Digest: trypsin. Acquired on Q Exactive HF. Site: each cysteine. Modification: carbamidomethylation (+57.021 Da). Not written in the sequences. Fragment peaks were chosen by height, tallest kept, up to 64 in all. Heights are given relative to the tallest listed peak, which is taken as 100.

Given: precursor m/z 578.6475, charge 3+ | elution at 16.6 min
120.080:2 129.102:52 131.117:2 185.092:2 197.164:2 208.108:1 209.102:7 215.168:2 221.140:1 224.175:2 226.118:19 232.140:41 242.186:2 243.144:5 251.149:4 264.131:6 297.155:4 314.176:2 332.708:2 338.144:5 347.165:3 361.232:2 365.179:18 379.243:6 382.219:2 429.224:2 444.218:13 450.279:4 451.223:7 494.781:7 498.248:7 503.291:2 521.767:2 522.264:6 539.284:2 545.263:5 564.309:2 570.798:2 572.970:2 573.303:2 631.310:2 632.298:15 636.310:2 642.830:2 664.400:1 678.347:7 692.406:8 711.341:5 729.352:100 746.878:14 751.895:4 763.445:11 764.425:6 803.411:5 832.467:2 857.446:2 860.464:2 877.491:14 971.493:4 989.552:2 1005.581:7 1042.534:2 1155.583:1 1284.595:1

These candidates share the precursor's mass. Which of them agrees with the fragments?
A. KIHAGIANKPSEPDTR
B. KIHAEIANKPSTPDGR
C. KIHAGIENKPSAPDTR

Final answer: B, KIHAEIANKPSTPDGR. Matched b and y fragment ions: 8 for A, 25 for B and 7 for C.

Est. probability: 0.99
Fragment ions:
ion	m/z
PS internal	185.092
HA internal	209.102
b2-H2O	224.175
y2	232.140
b2	242.186
NK internal	243.144
IH internal	251.149
y5-H2O^2	264.131
HAE internal	338.144
y3	347.165
b3-H2O	361.232
y7^2	365.179
b3	379.243
y8^2	429.224
y4	444.218
b4	450.279
b9-NH3^2	494.781
b9^2	503.291
y10^2	521.767
y5	545.263
precursor-NH3^3	572.970
precursor-NH3^3 iso1	573.303
y6	632.298
y12^2	642.830
y13^2	678.347
b6	692.406
y7-H2O	711.341
y7	729.352
y14^2	746.878
b14^2	751.895
b7	763.445
y15^2	803.411
y8	857.446
b8-NH3	860.464
b8	877.491
y9	971.493
b9	1005.581
y10	1042.534